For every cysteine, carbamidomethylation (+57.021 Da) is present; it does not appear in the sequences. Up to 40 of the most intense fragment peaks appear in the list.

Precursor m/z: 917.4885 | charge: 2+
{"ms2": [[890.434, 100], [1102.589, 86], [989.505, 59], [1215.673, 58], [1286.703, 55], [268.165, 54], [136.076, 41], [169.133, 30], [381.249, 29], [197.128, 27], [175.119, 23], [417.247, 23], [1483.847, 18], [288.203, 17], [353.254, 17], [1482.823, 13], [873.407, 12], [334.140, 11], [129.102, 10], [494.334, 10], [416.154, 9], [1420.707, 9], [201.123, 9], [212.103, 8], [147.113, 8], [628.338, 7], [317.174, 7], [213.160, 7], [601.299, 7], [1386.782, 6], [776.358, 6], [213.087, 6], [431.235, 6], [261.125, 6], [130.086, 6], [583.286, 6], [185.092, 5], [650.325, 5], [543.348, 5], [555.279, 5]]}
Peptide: STYPVAIIVPNFDELR (0.99)
Formula: C85H132N20O25
Precursor mass error: -2.6 ppm
Cleavages seen: 9 of 15
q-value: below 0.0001
Protein: long-chain-fatty-acid--CoA ligase (A0A3Q0KV18)
Protein positions: 566-581
Protein's organism: Schistosoma mansoni
Measured neutral mass: 1832.962 Da
Residues whose order the peaks leave open: S1-Y3, P4-V5, P10-D13
Matched peaks: y1 at 175.119 | y2 at 288.203 | y3 at 417.247 | y7 at 890.434 | y8 at 989.505 | y9 at 1102.589 | y10 at 1215.673 | y11 at 1286.703 | y13 at 1482.823 | y6-17 at 776.358 | y7-17 at 873.407 | b3-18 at 334.140 | b6-18 at 601.299 | int. PV-28 at 169.133 | int. PV at 197.128 | int. PN at 212.103 | int. IV at 213.160 | int. YP at 261.125 | int. PVA at 268.165 | int. PVAI at 381.249 | int. PVAII at 494.334 | immonium Y at 136.076

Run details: The sample was taken from Schistosoma mansoni. Sample details: material: male posterior third (back end); time: adult, 45 days after mouse infection; sex: male. Proteins were cut into peptides with trypsin.